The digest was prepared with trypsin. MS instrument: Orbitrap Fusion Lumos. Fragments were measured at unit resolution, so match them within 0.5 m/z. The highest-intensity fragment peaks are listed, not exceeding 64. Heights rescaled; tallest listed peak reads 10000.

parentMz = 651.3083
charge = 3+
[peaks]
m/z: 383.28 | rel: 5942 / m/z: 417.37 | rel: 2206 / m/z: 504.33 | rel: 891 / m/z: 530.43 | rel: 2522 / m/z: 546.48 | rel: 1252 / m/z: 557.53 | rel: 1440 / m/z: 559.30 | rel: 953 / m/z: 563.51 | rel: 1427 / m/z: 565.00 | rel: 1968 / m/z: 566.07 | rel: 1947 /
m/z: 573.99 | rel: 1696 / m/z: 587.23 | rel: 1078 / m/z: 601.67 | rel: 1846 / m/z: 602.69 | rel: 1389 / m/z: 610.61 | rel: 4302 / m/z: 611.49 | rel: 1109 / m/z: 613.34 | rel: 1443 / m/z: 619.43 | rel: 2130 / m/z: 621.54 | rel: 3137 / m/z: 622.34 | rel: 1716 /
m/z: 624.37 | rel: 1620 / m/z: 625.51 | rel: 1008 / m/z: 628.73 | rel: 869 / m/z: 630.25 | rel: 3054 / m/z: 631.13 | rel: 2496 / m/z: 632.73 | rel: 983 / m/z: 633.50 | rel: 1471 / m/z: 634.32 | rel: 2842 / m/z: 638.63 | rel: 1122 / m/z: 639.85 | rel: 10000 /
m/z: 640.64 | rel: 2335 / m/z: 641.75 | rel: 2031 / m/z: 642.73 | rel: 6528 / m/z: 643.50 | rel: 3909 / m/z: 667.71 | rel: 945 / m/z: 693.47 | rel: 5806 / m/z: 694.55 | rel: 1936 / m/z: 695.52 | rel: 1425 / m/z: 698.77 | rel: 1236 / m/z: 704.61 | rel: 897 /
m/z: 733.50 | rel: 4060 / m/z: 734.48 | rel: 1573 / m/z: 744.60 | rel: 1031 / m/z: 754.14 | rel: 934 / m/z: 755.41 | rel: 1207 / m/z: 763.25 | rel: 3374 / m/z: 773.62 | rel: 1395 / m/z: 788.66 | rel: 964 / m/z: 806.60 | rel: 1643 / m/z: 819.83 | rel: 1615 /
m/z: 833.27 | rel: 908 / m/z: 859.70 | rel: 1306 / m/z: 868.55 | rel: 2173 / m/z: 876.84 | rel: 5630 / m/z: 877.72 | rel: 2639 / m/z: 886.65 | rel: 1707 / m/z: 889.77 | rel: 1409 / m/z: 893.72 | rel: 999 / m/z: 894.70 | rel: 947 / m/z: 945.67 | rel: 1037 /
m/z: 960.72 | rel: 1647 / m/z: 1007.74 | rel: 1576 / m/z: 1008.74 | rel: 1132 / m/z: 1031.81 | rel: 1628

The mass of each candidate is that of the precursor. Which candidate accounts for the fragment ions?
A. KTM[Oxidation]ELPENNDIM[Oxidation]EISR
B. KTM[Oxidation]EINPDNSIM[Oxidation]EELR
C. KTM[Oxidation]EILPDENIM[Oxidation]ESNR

B

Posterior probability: 99%
Fragment matches:
y_5+ 693.47
y_10++ 610.61
b_6+ 733.50
b_11-H2O++ 621.54
b_11++ 630.25
b_9++ 530.43
y_3+ 417.37
b_5+ 619.43
y_5+ M+1 694.55
b_10++ 573.99
y_6+ 806.60
b_6+ M+1 734.48
b_15++ 889.77
y_4+ 546.48
b_8+ 945.67
y_7+ 893.72
y_13++ 788.66
y_11++ 667.71
b_14++ 833.27
y_8++ 504.33